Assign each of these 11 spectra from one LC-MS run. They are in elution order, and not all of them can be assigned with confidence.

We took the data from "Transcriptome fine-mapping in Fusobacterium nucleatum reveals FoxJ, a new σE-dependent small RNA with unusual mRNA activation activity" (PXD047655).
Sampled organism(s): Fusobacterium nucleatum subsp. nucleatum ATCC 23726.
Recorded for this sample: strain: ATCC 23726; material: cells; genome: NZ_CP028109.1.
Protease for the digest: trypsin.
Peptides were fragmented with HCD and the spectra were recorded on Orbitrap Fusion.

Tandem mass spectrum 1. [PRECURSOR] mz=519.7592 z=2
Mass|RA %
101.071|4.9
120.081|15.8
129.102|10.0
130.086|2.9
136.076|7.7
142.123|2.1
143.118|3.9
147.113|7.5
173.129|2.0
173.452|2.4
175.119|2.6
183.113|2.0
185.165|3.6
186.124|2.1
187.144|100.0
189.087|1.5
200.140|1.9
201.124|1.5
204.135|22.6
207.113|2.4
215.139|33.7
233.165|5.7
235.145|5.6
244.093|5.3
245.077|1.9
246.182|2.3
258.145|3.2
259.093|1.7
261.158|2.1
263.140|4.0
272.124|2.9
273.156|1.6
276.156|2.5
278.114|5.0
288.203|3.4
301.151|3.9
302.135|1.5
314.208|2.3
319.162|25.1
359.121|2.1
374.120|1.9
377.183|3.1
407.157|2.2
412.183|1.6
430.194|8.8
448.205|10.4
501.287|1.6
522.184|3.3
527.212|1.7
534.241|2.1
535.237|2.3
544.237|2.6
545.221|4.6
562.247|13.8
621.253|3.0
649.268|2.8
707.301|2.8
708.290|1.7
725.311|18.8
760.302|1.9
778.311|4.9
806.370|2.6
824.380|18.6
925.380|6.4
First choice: TLVYNEN[Deamidated]GK
Certainty: very high
Peak annotations: {"y1": 147.113, "y2": 204.135, "y3": 319.162, "y4": 448.205, "y5": 562.247, "y6": 725.311, "y7": 824.380, "b2": 215.139, "b3": 314.208, "y1-H2O": 129.102, "y1-NH3": 130.086, "y2-H2O": 186.124, "y3-H2O": 301.151, "y3-NH3": 302.135, "y4-H2O": 430.194, "y5-H2O": 544.237, "y5-NH3": 545.221, "y6-H2O": 707.301, "y6-NH3": 708.290, "y7-H2O": 806.370, "a2": 187.144, "internal VY-CO": 235.145, "internal NE": 244.093, "internal EN[Deamidated]": 245.077, "internal VY": 263.140, "internal YN": 278.114, "internal NEN[Deamidated]": 359.121, "internal VYN": 377.183, "internal YNE": 407.157, "internal YNEN[Deamidated]": 522.184, "imm(Y)": 136.076}

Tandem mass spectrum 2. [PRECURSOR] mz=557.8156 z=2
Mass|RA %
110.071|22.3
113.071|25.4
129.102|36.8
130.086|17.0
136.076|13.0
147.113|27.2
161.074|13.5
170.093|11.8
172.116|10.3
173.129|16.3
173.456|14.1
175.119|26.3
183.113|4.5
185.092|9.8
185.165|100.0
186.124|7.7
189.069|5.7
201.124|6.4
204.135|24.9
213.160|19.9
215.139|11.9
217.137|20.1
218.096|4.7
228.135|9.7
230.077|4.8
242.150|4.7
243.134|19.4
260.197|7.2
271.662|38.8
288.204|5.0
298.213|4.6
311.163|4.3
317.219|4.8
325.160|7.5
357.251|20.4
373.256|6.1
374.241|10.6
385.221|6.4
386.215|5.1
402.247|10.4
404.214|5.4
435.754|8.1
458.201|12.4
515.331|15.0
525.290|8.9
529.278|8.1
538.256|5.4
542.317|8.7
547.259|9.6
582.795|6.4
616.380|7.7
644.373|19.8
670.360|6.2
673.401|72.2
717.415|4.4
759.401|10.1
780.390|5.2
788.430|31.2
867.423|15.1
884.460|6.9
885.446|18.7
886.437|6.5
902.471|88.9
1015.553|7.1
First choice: VINN[Deamidated]GTINLR
Certainty: very high
Peak annotations: {"y1": 175.119, "y2": 288.204, "y3": 402.247, "y4": 515.331, "y5": 616.380, "y6": 673.401, "y7": 788.430, "y8": 902.471, "y9": 1015.553, "b2": 213.160, "y3-NH3": 385.221, "y8-H2O": 884.460, "y8-NH3": 885.446, "a2": 185.165, "internal TI": 215.139, "internal IN": 228.135, "internal NN[Deamidated]": 230.077}

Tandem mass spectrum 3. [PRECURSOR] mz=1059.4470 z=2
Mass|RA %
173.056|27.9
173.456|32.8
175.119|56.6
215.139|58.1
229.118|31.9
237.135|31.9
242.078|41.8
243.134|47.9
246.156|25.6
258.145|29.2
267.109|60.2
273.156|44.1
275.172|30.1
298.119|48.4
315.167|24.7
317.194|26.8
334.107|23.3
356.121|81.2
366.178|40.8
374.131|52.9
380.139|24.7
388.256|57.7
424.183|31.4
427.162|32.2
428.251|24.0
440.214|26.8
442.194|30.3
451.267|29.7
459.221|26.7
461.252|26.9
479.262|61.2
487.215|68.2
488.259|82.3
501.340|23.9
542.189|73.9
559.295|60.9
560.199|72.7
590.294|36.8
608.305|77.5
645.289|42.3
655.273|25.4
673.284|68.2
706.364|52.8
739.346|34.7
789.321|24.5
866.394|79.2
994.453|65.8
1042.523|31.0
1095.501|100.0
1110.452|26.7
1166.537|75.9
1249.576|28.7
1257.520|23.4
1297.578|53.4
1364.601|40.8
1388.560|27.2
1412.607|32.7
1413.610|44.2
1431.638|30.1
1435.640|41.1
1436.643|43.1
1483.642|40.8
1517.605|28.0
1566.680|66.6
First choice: DGSNIM[Oxidation]ADMATQC[Carbamidomethyl]FAGNAAR via the M+1 peak
Certainty: very high
Peak annotations: {"y1": 175.119, "y2": 246.156, "y3": 317.194, "y5": 488.259, "y6": 559.295, "y7": 706.364, "y8": 866.394, "y9": 994.453, "y10": 1095.501, "y11": 1166.537, "y12": 1297.578, "y13": 1412.607, "y14": 1483.642, "b2": 173.056, "b4": 374.131, "b5": 487.215, "y15-CH4SO": 1566.680, "b3-H2O": 242.078, "b4-H2O": 356.121, "a5": 459.221, "internal SNI": 315.167, "internal M[Oxidation]AD": 334.107, "y13 isotope": 1413.610}

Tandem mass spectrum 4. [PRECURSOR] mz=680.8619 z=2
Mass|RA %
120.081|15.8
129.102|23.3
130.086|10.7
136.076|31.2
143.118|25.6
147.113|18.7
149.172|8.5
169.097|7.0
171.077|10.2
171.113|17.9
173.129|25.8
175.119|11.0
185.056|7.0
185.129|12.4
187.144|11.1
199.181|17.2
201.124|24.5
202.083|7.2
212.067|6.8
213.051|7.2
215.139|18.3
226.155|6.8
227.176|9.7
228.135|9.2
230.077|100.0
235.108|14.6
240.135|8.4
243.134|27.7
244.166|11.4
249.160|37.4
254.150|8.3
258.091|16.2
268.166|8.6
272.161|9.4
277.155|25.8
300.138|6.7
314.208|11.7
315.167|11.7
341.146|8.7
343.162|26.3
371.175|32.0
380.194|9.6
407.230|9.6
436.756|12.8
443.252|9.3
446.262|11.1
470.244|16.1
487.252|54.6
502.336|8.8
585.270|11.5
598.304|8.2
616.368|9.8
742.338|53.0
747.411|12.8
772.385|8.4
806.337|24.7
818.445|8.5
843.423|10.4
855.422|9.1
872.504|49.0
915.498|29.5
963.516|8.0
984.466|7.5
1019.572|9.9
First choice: GLTSSPAMAVDLAK
Certainty: very high
Peak annotations: {"y1": 147.113, "y4": 446.262, "y6": 616.368, "y7": 747.411, "y8": 818.445, "y9": 915.498, "b2": 171.113, "b3": 272.161, "y1-H2O": 129.102, "y1-NH3": 130.086, "y2-NH3": 201.124, "y3-NH3": 314.208, "b3-H2O": 254.150, "a2": 143.118, "a3": 244.166}

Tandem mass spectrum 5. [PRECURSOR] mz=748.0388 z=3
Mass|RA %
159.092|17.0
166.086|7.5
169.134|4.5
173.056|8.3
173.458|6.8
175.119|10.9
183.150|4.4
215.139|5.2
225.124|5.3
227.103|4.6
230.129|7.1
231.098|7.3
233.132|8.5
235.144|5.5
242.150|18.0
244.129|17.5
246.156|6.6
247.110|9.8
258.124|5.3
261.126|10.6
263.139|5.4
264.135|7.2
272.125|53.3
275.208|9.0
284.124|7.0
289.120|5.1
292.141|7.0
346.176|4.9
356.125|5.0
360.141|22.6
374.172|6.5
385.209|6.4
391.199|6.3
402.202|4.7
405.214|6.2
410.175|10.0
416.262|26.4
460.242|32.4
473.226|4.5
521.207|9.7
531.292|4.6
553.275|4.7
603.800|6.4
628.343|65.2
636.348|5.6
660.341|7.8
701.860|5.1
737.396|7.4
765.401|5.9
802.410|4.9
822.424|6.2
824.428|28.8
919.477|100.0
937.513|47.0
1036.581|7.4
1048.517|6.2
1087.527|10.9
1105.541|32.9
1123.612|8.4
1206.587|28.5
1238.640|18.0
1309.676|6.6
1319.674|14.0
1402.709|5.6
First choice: DGVIQYVM[Oxidation]LTGEPGHPDAVAR via the M+1 peak
Certainty: very high
Peak annotations: {"y1": 175.119, "y2": 246.156, "y4": 416.262, "y5": 531.292, "y6": 628.343, "y7": 765.401, "y8": 822.424, "y9": 919.477, "y9++": 460.242, "y10": 1048.517, "y11": 1105.541, "y11++": 553.275, "y12": 1206.587, "y12++": 603.800, "y13": 1319.674, "y13++": 660.341, "b2": 173.056, "b3": 272.125, "b4": 385.209, "y11-H2O": 1087.527, "y14-CH4SO": 1402.709, "a3": 244.129, "internal LT": 215.139, "internal EP": 227.103, "internal M[Oxidation]L-CO": 233.132, "internal YV-CO": 235.144, "internal IQ": 242.150, "internal VM[Oxidation]": 247.110, "internal M[Oxidation]L": 261.126, "internal YV": 263.139, "internal GEP": 284.124, "internal PGH": 292.141, "internal QYV": 391.199, "internal IQY": 405.214, "internal YVM[Oxidation]": 410.175}

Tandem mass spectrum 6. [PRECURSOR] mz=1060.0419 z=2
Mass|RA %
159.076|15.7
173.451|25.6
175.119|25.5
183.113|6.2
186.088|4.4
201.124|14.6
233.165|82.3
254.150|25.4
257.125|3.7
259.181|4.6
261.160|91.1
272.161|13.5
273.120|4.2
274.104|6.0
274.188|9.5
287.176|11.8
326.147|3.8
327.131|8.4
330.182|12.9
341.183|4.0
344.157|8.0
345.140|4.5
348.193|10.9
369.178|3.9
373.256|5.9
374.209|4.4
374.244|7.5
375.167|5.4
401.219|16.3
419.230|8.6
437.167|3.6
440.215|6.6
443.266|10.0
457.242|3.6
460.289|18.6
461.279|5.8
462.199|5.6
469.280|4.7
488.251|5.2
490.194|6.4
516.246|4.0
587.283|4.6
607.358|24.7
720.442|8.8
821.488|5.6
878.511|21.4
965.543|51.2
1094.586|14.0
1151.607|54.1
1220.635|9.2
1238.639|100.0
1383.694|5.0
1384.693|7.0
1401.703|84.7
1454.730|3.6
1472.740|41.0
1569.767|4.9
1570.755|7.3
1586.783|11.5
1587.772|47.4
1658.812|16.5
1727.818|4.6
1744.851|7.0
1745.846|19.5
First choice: LFISAN[Deamidated]AYSGESGTIFSVVR
Certainty: very high
Peak annotations: {"y1": 175.119, "y2": 274.188, "y3": 373.256, "y4": 460.289, "y5": 607.358, "y6": 720.442, "y7": 821.488, "y8": 878.511, "y9": 965.543, "y10": 1094.586, "y11": 1151.607, "y12": 1238.639, "y13": 1401.703, "y14": 1472.740, "y15": 1587.772, "y16": 1658.812, "y17": 1745.846, "b2": 261.160, "b3": 374.244, "b4": 461.279, "y12-H2O": 1220.635, "y13-H2O": 1383.694, "y14-H2O": 1454.730, "y15-H2O": 1569.767, "y15-NH3": 1570.755, "y17-H2O": 1727.818, "b4-H2O": 443.266, "a2": 233.165, "internal SA": 159.076, "internal IS-H2O": 183.113, "internal IS": 201.124, "internal ISA-H2O": 254.150, "internal ISA": 272.161, "internal SAN[Deamidated]": 274.104, "internal FIS-H2O": 330.182, "internal SAN[Deamidated]A": 345.140, "internal FIS": 348.193, "internal FISA": 419.230, "internal N[Deamidated]AYS": 437.167, "y13-H2O isotope": 1384.693}

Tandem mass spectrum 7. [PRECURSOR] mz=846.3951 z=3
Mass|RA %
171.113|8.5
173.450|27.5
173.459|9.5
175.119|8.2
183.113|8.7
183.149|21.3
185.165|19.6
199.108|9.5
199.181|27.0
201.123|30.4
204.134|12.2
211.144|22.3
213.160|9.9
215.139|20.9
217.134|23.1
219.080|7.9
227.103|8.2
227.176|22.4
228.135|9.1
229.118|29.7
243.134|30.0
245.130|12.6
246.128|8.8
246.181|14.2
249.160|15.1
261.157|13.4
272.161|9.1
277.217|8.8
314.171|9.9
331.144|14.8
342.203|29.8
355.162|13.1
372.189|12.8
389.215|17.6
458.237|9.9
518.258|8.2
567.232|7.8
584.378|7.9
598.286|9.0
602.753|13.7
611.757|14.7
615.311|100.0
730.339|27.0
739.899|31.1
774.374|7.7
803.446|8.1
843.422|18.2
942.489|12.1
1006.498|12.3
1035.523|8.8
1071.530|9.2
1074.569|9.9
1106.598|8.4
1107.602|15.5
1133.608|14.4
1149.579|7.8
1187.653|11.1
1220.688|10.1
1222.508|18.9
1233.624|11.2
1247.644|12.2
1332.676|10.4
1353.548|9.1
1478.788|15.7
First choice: MSN[Deamidated]DFKGDPASAMLEVLDPEQNK
Certainty: moderate
Peak annotations: {"y2": 261.157, "y3": 389.215, "y4": 518.258, "y5": 615.311, "y6": 730.339, "y7": 843.422, "y8": 942.489, "y9": 1071.530, "b2": 219.080, "b12": 1222.508, "b12++": 611.757, "b13": 1353.548, "y3-NH3": 372.189, "y5-NH3": 598.286, "b11-H2O++": 567.232, "b12-H2O++": 602.753, "internal LEV": 342.203, "internal PEQ": 355.162}

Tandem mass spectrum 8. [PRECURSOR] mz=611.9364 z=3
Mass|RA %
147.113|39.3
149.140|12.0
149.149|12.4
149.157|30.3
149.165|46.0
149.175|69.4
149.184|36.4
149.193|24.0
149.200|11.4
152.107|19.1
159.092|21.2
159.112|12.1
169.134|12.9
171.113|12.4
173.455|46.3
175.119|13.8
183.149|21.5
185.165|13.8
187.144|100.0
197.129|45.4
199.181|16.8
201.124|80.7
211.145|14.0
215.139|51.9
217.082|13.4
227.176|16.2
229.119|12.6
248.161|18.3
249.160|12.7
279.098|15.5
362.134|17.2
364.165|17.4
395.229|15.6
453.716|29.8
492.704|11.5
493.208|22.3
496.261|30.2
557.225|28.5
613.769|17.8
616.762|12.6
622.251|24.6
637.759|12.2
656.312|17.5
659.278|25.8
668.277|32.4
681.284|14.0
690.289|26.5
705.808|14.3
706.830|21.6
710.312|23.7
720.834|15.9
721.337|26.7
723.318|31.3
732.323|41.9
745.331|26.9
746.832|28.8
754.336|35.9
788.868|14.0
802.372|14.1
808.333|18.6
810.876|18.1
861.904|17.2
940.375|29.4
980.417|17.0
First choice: DIYDTLMTAWEEGC[Carbamidomethyl]K via the M+2 peak
Certainty: high
Peak annotations: {"y1": 147.113, "y3": 364.165, "y4": 493.208, "y5": 622.251, "y6": 808.333, "y8": 980.417, "b2": 229.119, "b6": 721.337, "a2": 201.124, "imm(W)": 159.092}

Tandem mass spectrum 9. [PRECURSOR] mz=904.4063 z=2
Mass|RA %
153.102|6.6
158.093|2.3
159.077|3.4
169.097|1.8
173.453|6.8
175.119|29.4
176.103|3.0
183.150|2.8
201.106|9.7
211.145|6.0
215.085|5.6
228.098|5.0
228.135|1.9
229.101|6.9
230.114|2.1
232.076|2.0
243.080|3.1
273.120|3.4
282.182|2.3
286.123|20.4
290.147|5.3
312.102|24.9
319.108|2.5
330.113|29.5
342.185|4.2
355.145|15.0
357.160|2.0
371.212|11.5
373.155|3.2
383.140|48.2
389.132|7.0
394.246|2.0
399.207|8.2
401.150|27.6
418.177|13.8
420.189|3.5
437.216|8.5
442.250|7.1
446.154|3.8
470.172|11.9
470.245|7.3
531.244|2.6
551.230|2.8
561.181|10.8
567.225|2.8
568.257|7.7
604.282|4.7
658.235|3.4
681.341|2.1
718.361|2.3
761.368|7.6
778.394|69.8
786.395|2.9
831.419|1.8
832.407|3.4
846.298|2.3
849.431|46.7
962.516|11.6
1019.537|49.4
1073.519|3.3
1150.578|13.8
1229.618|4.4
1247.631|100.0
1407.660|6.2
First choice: C[Pyro-carbamidomethyl]VSAC[Carbamidomethyl]PMGLAPLMFDR
Certainty: moderate
Peak annotations: {"y1": 175.119, "y2": 290.147, "y3": 437.216, "y4": 568.257, "y5": 681.341, "y6": 778.394, "y7": 849.431, "y8": 962.516, "y9": 1019.537, "y10": 1150.578, "y11": 1247.631, "y12": 1407.660, "b2": 243.080, "b3": 330.113, "b4": 401.150, "b5": 561.181, "b6": 658.235, "b8": 846.298, "y1-NH3": 158.093, "y2-NH3": 273.120, "y3-NH3": 420.189, "y4-NH3": 551.230, "y6-NH3": 761.368, "y7-H2O": 831.419, "y7-NH3": 832.407, "y11-H2O": 1229.618, "b3-H2O": 312.102, "b4-H2O": 383.140, "a2": 215.085, "a4": 373.155, "internal SA": 159.077, "internal AP": 169.097, "internal PL-CO": 183.150, "internal PM-CO": 201.106, "internal PL": 211.145, "internal PM": 229.101, "internal AC[Carbamidomethyl]": 232.076, "internal LAP": 282.182, "internal PMG": 286.123, "internal SAC[Carbamidomethyl]": 319.108, "internal PLM": 342.185, "internal C[Carbamidomethyl]PM": 389.132, "internal PMGL": 399.207, "internal VSAC[Carbamidomethyl]": 418.177, "internal C[Carbamidomethyl]PMG": 446.154, "internal PMGLA": 470.245, "internal PLMFD": 604.282}

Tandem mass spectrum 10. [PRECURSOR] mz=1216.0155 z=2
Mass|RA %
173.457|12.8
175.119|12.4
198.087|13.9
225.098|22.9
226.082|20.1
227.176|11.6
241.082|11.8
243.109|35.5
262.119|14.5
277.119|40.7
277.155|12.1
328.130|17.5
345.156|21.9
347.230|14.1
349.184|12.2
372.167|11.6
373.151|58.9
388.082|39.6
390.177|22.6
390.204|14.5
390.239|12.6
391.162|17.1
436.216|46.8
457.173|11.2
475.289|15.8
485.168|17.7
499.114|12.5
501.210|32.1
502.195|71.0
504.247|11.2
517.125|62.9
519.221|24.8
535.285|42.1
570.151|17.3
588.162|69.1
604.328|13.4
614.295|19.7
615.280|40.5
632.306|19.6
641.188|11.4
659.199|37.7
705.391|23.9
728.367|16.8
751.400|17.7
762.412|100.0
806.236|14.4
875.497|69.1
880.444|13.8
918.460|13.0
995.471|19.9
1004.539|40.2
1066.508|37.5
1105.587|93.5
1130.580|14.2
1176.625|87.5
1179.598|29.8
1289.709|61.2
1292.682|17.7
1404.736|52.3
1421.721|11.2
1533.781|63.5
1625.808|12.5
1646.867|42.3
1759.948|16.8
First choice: C[Pyro-carbamidomethyl]DEEAAM[Oxidation]GFELLADEFEQSIK
Certainty: moderate
Peak annotations: {"y3": 347.230, "y4": 475.289, "y5": 604.328, "y6": 751.400, "y7": 880.444, "y8": 995.471, "y9": 1066.508, "y10": 1179.598, "y11": 1292.682, "y12": 1421.721, "y14": 1625.808, "b3": 388.082, "b4": 517.125, "b5": 588.162, "b6": 659.199, "b7": 806.236, "b4-H2O": 499.114, "b5-H2O": 570.151, "b6-H2O": 641.188, "internal FEL": 390.204}

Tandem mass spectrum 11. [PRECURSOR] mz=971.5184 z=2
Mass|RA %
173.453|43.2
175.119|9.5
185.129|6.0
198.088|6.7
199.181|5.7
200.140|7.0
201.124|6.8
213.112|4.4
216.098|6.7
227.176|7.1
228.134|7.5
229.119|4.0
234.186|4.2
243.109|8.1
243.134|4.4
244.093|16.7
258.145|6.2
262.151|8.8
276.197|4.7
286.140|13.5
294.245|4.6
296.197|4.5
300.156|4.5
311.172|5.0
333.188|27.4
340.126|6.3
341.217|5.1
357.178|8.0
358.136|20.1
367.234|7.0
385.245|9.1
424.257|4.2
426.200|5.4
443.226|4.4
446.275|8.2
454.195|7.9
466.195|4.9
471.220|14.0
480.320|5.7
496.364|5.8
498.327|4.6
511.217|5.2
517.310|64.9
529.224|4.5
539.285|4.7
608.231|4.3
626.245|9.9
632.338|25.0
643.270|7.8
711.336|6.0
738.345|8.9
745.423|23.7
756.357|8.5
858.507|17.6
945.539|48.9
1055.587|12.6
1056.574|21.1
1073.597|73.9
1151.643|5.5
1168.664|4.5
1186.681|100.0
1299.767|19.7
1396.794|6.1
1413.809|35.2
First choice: DGLN[Deamidated]QNIIQSILDAIASR
Certainty: high
Other candidates: DGLNQ[Deamidated]NIIQSILDAIASR, very low
The doubt is over which residue is modified.
Peak annotations (top candidate): {"y1": 175.119, "y2": 262.151, "y3": 333.188, "y4": 446.275, "y5": 517.310, "y6": 632.338, "y7": 745.423, "y8": 858.507, "y9": 945.539, "y10": 1073.597, "y11": 1186.681, "y12": 1299.767, "y13": 1413.809, "b3": 286.140, "b5": 529.224, "b6": 643.270, "b7": 756.357, "y10-H2O": 1055.587, "y10-NH3": 1056.574, "y11-H2O": 1168.664, "y13-NH3": 1396.794, "b5-H2O": 511.217, "b6-NH3": 626.245, "b7-H2O": 738.345, "a3": 258.145, "internal AI": 185.129, "internal QS-H2O": 198.088, "internal II-CO": 199.181, "internal NI-CO": 200.140, "internal SI": 201.124, "internal QS": 216.098, "internal II": 227.176, "internal NI": 228.134, "internal LN[Deamidated]": 229.119, "internal QN": 243.109, "internal N[Deamidated]Q": 244.093, "internal LDA": 300.156, "internal NII": 341.217, "internal LN[Deamidated]Q": 357.178, "internal N[Deamidated]QN": 358.136, "internal LN[Deamidated]QN": 471.220}